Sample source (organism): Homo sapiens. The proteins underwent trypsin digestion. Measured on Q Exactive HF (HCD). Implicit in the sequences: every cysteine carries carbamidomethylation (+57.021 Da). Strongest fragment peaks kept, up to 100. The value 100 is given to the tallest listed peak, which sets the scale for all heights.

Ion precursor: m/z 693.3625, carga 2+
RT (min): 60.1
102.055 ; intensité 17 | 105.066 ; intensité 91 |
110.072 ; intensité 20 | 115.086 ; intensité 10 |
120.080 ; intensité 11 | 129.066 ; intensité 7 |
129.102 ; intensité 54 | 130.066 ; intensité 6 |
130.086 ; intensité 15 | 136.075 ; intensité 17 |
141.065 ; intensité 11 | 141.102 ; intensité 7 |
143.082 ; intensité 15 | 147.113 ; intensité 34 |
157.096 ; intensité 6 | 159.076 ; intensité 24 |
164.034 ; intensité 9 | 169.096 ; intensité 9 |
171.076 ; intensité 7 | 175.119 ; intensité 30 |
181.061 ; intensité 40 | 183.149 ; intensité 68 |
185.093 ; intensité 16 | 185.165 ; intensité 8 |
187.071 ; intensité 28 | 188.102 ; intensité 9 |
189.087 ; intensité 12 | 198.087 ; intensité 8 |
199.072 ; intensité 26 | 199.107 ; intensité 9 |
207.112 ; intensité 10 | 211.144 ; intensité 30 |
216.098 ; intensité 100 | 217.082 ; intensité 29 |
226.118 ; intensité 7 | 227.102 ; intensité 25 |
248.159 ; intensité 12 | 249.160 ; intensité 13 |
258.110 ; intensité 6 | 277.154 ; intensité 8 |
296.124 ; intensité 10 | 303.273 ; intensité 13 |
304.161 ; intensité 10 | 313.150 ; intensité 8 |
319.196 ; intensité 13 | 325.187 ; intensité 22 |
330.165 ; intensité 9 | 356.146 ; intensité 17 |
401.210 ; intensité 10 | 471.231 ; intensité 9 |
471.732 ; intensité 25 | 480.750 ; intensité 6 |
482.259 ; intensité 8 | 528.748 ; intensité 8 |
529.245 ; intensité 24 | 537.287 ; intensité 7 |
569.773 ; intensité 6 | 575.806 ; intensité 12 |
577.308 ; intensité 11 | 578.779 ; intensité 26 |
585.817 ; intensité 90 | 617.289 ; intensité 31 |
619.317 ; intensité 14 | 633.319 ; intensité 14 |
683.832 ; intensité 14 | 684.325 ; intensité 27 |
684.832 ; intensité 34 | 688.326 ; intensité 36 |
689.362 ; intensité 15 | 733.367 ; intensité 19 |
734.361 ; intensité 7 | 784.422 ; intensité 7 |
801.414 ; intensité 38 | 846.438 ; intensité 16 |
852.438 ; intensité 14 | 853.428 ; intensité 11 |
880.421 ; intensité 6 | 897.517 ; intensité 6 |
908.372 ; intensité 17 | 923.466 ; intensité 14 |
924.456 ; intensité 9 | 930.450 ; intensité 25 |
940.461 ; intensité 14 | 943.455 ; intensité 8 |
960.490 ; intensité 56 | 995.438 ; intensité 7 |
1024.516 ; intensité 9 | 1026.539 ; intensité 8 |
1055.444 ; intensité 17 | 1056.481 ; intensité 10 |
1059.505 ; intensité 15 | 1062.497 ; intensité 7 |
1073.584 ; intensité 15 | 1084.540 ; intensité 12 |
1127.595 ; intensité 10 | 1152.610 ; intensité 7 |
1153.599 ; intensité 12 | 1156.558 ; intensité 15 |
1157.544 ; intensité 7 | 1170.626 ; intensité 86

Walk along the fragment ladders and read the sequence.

For precursor m/z 693.3625 and charge 2+: neutral mass 1384.710 Da.

y series from the C-terminal end, starting value H2O + H+ (19.018):
y1 147.113: +128.095 = K
y2 248.159: +101.046 = T
y3 319.196: +71.037 = A
y4 482.259: +163.063 = Y
y5 619.317: +137.058 = H
y6 733.367: +114.050 = N
y7 846.438: +113.071 = L/I
y8 960.490: +114.052 = N
y9 1073.584: +113.094 = L/I
y10 1170.626: +97.042 = P
From the final y ion to the whole peptide (MH+): 215.09 = tentatively N + T, or Q + S, order unknown

From the N-terminus, the b series, with one proton (1.007) as its origin:
b2 216.098: +215.091 = tentatively N + T, or Q + S, order unknown
b3 313.150: +97.052 = P

What the steps support is <gap 215.091>PLNLNHYATK; they leave the rest open. L is written for L/I.

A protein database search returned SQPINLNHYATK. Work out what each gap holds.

215.091: SQ, 215.091 by calculation
Total: 1384.710 Da calculated, 1384.710 Da from the precursor.

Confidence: 99%
Labelled peaks:
* 147.113 = y1
* 248.159 = y2
* 319.196 = y3
* 482.259 = y4
* 619.317 = y5
* 733.367 = y6
* 846.438 = y7
* 960.490 = y8
* 480.750 = y8++
* 1073.584 = y9
* 537.287 = y9++
* 1170.626 = y10
* 585.817 = y10++
* 216.098 = b2
* 313.150 = b3
* 129.102 = y1-H2O
* 130.086 = y1-NH3
* 943.455 = y8-NH3
* 1152.610 = y10-H2O
* 1153.599 = y10-NH3
* 577.308 = y10-NH3++
* 198.087 = b2-H2O
* 199.072 = b2-NH3
* 296.124 = b3-NH3
* 188.102 = a2
* 325.187 = internal PIN
* 110.072 = Imm-H
* 136.075 = Imm-Y